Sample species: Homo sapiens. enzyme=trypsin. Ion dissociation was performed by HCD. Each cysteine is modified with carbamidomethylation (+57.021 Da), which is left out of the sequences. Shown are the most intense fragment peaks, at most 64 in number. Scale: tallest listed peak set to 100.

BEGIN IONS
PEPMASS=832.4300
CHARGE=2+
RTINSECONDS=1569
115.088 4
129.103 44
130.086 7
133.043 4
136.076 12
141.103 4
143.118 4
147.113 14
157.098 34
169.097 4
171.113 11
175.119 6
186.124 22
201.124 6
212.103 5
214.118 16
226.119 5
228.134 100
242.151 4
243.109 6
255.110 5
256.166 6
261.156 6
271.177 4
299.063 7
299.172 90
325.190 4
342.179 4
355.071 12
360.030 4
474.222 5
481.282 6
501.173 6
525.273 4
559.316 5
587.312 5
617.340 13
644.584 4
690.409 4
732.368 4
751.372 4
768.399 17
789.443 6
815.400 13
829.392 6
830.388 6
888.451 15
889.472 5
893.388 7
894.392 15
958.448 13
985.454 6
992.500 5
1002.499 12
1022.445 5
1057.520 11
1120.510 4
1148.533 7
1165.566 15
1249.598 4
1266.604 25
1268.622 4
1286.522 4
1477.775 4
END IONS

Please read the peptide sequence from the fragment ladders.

Precursor (2+) at m/z 832.4300: neutral mass 1662.845 Da.

y ladder (C-terminus first), start = water + proton (19.018):
y1 147.113: +128.095 = K
y2 261.156: +114.043 = N
y ion 617.340: +356.184 = unidentified residues
y ion 732.368: +115.028 = D
y ion 888.451: +156.083 = a gap (could be R, or G + V, in either order)
y ion 1002.499: +114.048 = N
y ion 1165.566: +163.067 = Y
y ion 1266.604: +101.038 = T
Delta mass, final y ion to intact peptide (MH+): 397.25 = unidentified residues

Here is the b series, read from the N-terminus and starting from a proton (1.007):
b ion 157.098: +156.091 = a gap (could be R, or G + V, in either order)
b ion 228.134: +71.036 = A
b ion 299.172: +71.038 = A

Joining the ladders at b 299.172 and y 1266.604: 99.08 = V

What the steps support is <gap 156.091>AAVTYN<gap 156.083>D<gap 356.184>NK; they leave the rest open.

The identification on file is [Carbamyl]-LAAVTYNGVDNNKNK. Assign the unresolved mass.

[Carbamyl]-L accounts for the 156.091 gap (calc. 156.090).
GV accounts for the 156.083 gap (calc. 156.090).
NNK accounts for the 356.184 gap (calc. 356.181).
Total: 1662.833 Da calculated, 1662.845 Da from the precursor.

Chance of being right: 90%
Peak labels: 129.103 a1, 130.086 y1-NH3, 136.076 imm(Y), 143.118 internal-AV-CO, 147.113 y1, 157.098 b1, 171.113 internal-AV, 201.124 internal-VT, 228.134 b2, 242.151 internal-AAV, 261.156 y2, 271.177 a3, 299.172 b3, 481.282 b5-H2O, 617.340 y5, 732.368 y6, 815.400 b8-H2O, 888.451 y8, 1002.499 y9, 1148.533 y10-NH3, 1165.566 y10, 1249.598 y11-NH3, 1266.604 y11